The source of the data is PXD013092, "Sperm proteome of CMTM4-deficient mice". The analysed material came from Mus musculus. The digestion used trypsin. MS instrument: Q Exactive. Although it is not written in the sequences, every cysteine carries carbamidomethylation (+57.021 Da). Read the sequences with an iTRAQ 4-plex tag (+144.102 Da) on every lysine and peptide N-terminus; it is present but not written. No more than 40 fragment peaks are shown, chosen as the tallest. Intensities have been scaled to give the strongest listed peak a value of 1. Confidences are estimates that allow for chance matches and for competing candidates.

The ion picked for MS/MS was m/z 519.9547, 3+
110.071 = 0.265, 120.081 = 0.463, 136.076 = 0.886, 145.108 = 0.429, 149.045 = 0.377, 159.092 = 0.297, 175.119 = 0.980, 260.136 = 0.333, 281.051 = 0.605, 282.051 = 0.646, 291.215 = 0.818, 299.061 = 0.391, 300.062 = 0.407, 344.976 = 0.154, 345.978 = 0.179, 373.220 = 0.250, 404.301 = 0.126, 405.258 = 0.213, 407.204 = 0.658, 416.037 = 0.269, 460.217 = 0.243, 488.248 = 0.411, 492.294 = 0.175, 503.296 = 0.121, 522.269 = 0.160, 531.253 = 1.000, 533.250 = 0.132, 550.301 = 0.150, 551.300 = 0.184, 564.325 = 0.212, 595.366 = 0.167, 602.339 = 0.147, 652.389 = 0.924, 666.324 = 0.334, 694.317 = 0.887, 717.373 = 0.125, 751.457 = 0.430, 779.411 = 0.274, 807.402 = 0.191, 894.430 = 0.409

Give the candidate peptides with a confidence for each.
GEEAYIVGGILHR
ID confidence: 99%

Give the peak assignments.
ion	m/z
y1+	175.119
y5+	595.366
y6+	652.389
y7+	751.457
b3+	460.217
b4+	531.253
b5+	694.317
b6+	807.402
a5+	666.324
a6+	779.411
H immonium	110.071
Y immonium	136.076
intact tag	145.108

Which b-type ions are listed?
b3, b4, b5 and b6.

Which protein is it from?
IQ domain-containing protein H (Iqch, Q9D2K4), residues 607 to 619.

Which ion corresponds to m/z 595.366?
The signal at m/z 595.366 corresponds to y5+, namely the last 5 residues (GILHR), charge 1+.

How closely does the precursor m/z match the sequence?
The calculated value is m/z 519.9550, and the resulting error is -0.6 ppm.